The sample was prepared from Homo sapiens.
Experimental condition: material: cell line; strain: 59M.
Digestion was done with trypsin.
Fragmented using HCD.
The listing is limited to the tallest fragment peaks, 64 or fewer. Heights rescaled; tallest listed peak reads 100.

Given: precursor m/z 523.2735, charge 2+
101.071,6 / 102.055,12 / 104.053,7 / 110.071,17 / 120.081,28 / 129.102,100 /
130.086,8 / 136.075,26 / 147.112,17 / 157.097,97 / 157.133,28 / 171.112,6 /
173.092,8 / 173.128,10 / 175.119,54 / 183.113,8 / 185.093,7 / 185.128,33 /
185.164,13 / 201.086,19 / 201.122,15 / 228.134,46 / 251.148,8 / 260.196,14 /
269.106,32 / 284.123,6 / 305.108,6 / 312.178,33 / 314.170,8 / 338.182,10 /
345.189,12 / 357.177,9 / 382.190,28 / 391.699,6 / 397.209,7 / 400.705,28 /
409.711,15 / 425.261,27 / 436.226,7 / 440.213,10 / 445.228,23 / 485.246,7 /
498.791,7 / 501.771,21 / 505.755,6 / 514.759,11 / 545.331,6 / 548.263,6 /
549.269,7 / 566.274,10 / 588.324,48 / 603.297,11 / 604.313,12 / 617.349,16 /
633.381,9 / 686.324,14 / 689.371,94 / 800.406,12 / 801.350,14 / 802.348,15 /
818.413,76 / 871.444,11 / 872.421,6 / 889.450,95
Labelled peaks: 175.12: y1 | 312.18: y2 | 425.26: y3 | 588.32: y4 | 689.37: y5 | 345.19: y5²⁺ | 818.41: y6 | 409.71: y6²⁺ | 889.45: y7 | 445.23: y7²⁺ | 157.10: b1 | 228.13: b2 | 357.18: b3 | 800.41: y6-H2O | 400.71: y6-H2O²⁺ | 872.42: y7-NH3 | 440.21: b4-H2O | 129.10: a1 | 514.76: precursor-NH3²⁺ | 173.09: internal AE-CO | 201.09: internal AE | 251.15: internal LH | 102.06: E immonium | 110.07: H immonium | 136.08: Y immonium
Candidate sequences:
1. [+43.0058]-LAETYLHR (confidence 0.99)
Modified residues: carbamylation on the N-terminus | Precursor mass error: -2.7 ppm | Backbone bonds with an ion: 7 of 7 | Species: Homo sapiens
Likely interfering peptide: MHLPSPTDSNFYR (3+), giving 269.11: b2 | 338.18: y2 | 382.19: b3 | 566.27: b5 | 686.32: y5 | 801.35: y6